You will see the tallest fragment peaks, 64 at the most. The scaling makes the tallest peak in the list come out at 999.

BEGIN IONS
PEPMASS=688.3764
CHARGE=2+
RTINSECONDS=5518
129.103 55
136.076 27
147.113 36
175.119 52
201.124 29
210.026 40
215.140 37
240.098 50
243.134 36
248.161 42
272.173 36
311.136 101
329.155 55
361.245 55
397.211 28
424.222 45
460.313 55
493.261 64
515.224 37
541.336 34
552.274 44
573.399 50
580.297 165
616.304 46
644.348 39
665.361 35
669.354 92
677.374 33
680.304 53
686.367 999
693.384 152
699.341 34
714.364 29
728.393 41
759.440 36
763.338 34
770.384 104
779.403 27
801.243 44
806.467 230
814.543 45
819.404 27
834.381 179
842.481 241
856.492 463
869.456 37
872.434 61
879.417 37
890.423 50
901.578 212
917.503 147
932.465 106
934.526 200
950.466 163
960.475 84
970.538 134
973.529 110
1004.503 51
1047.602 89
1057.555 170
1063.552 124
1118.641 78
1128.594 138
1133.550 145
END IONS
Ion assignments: 147.11 is y1 | 493.26 is y5 | 580.30 is y6 | 693.38 is y7 | 806.47 is y8 | 934.53 is y9 | 1047.60 is y10 | 1118.64 is y11 | 970.54 is b9 | 129.10 is y1-H2O | 917.50 is y9-NH3 | 240.10 is b2-H2O | 311.14 is b3-H2O | 424.22 is b4-H2O | 552.27 is b5-H2O | 665.36 is b6-H2O
ID: EQALQLISSTASK
Confidence: 99%
PTMs: none
Monoisotopic mass: 1374.7355 Da
Error: +2.0 ppm
Cleavages seen: 9 of 12
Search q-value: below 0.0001
Source protein: ENTH domain-containing protein (BN1205_042050, V5AXI1)
Residues: 233-245
Taxon: Toxoplasma gondii
Order not shown by the fragments: E1-Q2, T10-S12

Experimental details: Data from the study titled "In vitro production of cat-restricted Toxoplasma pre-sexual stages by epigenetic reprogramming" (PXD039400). The study's record names Homo sapiens and Toxoplasma gondii RH. The sample was digested using trypsin. Mass spectrometer: Q Exactive HF.